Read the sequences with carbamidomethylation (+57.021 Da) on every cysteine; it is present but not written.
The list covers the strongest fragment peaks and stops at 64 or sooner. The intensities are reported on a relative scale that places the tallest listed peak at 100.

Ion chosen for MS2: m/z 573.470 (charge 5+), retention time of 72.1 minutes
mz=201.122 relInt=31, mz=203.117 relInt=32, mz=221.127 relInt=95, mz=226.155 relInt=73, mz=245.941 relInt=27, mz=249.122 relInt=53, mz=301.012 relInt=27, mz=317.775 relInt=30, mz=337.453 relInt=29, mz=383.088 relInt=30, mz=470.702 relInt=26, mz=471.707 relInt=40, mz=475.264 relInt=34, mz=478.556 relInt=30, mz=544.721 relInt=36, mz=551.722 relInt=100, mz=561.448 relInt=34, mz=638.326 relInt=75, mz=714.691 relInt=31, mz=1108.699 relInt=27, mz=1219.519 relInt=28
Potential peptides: no confident match

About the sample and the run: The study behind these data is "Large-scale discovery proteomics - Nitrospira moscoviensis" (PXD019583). The sample under study is from Nitrospira moscoviensis. The peptides result from digestion with trypsin. MS/MS acquired on Q Exactive.